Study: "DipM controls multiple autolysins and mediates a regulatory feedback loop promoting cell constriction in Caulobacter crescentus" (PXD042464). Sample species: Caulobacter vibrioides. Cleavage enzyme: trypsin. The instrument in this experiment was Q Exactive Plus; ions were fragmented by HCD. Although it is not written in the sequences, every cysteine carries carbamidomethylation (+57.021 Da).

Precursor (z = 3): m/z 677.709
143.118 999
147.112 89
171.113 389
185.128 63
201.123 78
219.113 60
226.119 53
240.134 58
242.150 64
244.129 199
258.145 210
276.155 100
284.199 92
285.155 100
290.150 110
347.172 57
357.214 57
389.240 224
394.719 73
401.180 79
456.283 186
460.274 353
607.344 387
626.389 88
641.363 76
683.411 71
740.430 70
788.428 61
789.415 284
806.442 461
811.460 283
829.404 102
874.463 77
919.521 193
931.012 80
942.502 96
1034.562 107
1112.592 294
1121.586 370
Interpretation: GLIDKVGQVSDIQAFALEK
Match probability: 99%
Mods: none; Explained intensity: 91%; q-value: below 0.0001; Source protein: Signal peptide peptidase A (sppA, A0A0H3C8B4); Taxon: Caulobacter vibrioides; Precursor neutral mass: 2030.105 Da; Order not fixed by the main ion series: G1-L2, D4-V6, Q13-A14
Assigned peaks: {"a2": 143.118, "y7": 806.442, "b2": 171.113, "y5": 607.344, "y10": 1121.586, "y4": 460.274, "b11": 1112.592, "y7-17": 789.415, "b8": 811.460, "y3": 389.240, "y2-18": 258.145, "internal DK": 244.129, "y8": 919.521, "internal IDKV": 456.283, "internal AFA": 290.150, "y9": 1034.562, "y2": 276.155, "internal VGQ": 285.155, "b3": 284.199, "y1": 147.112, "b6": 626.389, "y17^2": 931.012, "y16^2": 874.463, "y7-18^2": 394.719, "b7": 683.411, "internal IQ": 242.150, "internal AL": 185.128, "y7-18": 788.428, "internal AF": 219.113, "internal QAF": 347.172, "internal IDK": 357.214}